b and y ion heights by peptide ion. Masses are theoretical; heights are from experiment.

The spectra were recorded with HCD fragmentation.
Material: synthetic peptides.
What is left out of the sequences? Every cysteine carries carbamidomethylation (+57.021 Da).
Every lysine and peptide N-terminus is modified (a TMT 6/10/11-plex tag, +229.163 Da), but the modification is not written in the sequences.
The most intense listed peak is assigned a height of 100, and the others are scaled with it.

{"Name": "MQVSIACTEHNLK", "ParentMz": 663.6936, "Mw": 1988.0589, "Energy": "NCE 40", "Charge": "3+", "mz_array": [1249.612, 1201.620, 1130.583, 1120.569, 1019.522, 970.552, 869.504, 859.491, 788.454, 750.860, 740.462, 693.839, 675.370, 603.403, 588.338, 565.795, 489.360, 489.269, 435.256, 376.276, 370.734, 361.211], "intensity_array": [15, 3, 4, 9, 11, 8, 8, 48, 40, 5, 30, 3, 100, 81, 46, 3, 60, 54, 2, 80, 19, 21], "ann": ["b9", "y8", "y7", "b8", "b7", "y6", "y5", "b6", "b5", "b11++", "y4", "b10++", "b4", "y3", "b3", "y7++", "y2", "b2", "y5++", "y1", "y4++", "b1"]}

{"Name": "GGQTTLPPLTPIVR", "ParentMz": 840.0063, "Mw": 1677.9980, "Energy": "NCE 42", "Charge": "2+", "mz_array": [1504.894, 1405.825, 1392.821, 1207.741, 1195.688, 1106.693, 1094.641, 1005.646, 892.561, 884.504, 795.509, 787.451, 698.456, 674.367, 585.372, 573.319, 484.324, 472.272, 446.784, 387.271, 344.213, 287.192, 274.187, 175.119], "intensity_array": [2, 1, 2, 6, 2, 8, 1, 11, 62, 3, 14, 73, 3, 100, 9, 49, 39, 48, 2, 3, 30, 28, 14, 83], "ann": ["b13", "b12", "y13", "y11", "b10", "y10", "b9", "y9", "y8", "b7", "y7", "b6", "y6", "b5", "y5", "b4", "y4", "b3", "y8++", "y3", "b2", "b1", "y2", "y1"]}

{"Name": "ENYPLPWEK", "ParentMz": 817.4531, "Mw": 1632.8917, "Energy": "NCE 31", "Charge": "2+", "mz_array": [1275.693, 1258.631, 1161.651, 1129.588, 998.587, 901.534, 846.456, 788.450, 733.372, 691.398, 636.319, 505.318, 473.256, 394.729, 376.276, 359.213], "intensity_array": [16, 17, 11, 7, 77, 8, 60, 100, 8, 8, 72, 12, 27, 4, 40, 22], "ann": ["y8", "b8", "y7", "b7", "y6", "y5", "b5", "y4", "b4", "y3", "b3", "y2", "b2", "y4++", "y1", "b1"]}

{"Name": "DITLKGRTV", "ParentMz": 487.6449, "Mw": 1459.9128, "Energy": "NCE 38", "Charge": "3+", "mz_array": [1003.646, 902.598, 789.514, 672.413, 558.869, 543.850, 515.339, 502.327, 458.281, 451.803, 432.257, 395.261, 375.235, 345.197, 219.134, 118.086], "intensity_array": [2, 2, 3, 7, 100, 33, 80, 22, 37, 7, 12, 3, 3, 65, 27, 10], "ann": ["y7", "y6", "y5", "b4", "y8++", "b6++", "b5++", "y7++", "b2", "y6++", "y4", "y5++", "y3", "b1", "y2", "y1"]}

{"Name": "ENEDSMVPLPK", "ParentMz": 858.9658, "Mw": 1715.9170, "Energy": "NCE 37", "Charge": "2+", "mz_array": [1244.603, 1131.519, 1034.466, 1000.606, 935.398, 804.357, 782.534, 717.325, 683.465, 602.298, 586.413, 473.328, 473.256, 376.276, 359.213], "intensity_array": [5, 3, 25, 2, 31, 20, 4, 24, 35, 5, 4, 100, 6, 8, 10], "ann": ["b9", "b8", "b7", "y7", "b6", "b5", "y5", "b4", "y4", "b3", "y3", "y2", "b2", "y1", "b1"]}